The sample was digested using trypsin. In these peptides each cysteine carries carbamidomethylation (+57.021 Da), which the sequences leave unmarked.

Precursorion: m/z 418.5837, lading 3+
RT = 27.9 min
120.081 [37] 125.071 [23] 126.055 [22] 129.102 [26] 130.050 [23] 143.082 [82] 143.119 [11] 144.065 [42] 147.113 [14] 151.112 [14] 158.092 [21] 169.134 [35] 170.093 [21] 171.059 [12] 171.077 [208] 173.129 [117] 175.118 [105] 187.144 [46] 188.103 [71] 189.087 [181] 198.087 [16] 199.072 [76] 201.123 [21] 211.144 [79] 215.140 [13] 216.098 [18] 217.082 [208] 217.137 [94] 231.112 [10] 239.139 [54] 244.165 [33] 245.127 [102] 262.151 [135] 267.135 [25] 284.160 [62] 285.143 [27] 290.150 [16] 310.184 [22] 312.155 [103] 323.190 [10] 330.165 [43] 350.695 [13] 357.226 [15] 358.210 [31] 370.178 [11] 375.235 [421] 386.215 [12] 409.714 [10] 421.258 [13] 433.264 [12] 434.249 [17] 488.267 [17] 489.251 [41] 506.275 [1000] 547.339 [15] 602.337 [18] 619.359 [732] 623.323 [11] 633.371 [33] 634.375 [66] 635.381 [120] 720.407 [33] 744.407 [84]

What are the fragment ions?
175.12 -> y1 +R, 262.15 -> y2 +S, 375.24 -> y3 +L, 635.38 -> y5 +FI, 357.23 -> b3 +SRI, 619.36 -> b5 +VY, 310.18 -> b5(2+), 158.09 -> y1-NH3, 245.13 -> y2-NH3, 358.21 -> y3-NH3, 602.34 -> b5-NH3, 120.08 -> immonium F

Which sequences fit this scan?
SRIVYFILSR
P(correct): 0.98